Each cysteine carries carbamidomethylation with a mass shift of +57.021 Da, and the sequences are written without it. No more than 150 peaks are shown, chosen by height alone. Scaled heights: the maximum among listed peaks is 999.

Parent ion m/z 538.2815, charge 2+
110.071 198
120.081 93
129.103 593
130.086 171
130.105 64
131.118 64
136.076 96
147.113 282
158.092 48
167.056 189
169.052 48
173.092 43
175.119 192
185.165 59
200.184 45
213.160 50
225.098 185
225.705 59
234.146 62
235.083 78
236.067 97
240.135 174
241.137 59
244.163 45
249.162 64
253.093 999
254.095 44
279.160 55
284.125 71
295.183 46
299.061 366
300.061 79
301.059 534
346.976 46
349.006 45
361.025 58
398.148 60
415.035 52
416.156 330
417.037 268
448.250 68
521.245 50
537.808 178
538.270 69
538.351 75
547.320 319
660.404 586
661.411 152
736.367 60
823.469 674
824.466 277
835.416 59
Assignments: y1 +R 175.119, y4 +VSS 448.250, y5 +V 547.320, y6 +I 660.404, y7 +Y 823.469, b2 +DH 253.093, b3 +Y 416.156, y1-NH3 158.092, b2-H2O 235.083, b3-H2O 398.148, a2 225.098, IV-CO internal 185.165, IV internal 213.160, immonium H 110.071, immonium Y 136.076, b2 iso1 254.095, y6 iso1 661.411, y7 iso1 824.466
ID: DHYIVVSSR (confidence 99%)
Mods: none; Precursor error: +2.5 ppm; Intensity explained: 51%; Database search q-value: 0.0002; Observed mass: 1074.548 Da

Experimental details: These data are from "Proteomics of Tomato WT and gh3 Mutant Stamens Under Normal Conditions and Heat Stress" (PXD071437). Sample species: Solanum lycopersicum. Sample details: strain: Micro-Tom; material: stamens from 10 mm floral buds. The proteins were cleaved with trypsin. For these measurements the instrument was Q Exactive.